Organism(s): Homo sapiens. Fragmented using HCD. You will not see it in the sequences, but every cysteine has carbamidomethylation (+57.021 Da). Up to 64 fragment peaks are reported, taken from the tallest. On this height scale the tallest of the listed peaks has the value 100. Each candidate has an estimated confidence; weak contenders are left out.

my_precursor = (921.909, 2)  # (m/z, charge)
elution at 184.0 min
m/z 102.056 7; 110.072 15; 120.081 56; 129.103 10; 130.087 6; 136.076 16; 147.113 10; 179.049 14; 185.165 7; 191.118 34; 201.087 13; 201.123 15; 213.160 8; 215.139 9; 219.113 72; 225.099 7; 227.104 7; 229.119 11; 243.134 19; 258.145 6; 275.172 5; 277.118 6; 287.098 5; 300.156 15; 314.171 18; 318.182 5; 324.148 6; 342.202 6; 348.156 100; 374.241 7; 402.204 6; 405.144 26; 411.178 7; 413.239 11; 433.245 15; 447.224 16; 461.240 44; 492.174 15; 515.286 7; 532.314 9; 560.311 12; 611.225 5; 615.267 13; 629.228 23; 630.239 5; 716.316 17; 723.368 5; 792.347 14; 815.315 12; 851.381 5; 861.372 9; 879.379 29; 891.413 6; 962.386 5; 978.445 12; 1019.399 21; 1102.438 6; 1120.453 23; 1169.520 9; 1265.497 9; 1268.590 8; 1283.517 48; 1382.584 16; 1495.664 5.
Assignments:
  179.049 y(1) +C
  405.144 y(3) +PE
  492.174 y(4) +S
  815.315 y(6) +WH
  962.386 y(7) +F
  1019.399 y(8) +G
  1120.453 y(9) +T
  1283.517 y(10) +Y
  1382.584 y(11) +V
  1495.664 y(12) +L
  219.113 b(2) +FA
  348.156 b(3) +E
  461.240 b(4) +L
  560.311 b(5) +V
  723.368 b(6) +Y
  611.225 y(5)-H2O
  1102.438 y(9)-H2O
  1265.497 y(10)-H2O
  191.118 a(2)
  433.245 a(4)
  532.314 a(5)
  185.165 int(LV-CO)
  201.087 int(AE)
  213.160 int(LV)
  215.139 int(EL-CO)
  225.099 int(HS)
  227.104 int(PE)
  243.134 int(EL)
  314.171 int(AEL)
  324.148 int(WH)
  342.202 int(ELV)
  411.178 int(WHS)
  413.239 int(AELV)
  102.056 immonium E
  110.072 immonium H
  120.081 immonium F
  136.076 immonium Y
Best hit: FAELVYTGFWHSPEC
Estimated probability: 0.99
Formula: C87H115N19O24S
Theoretical neutral mass: 1841.8083 Da
Cleavages seen: 11 of 14
Protein's organism: Homo sapiens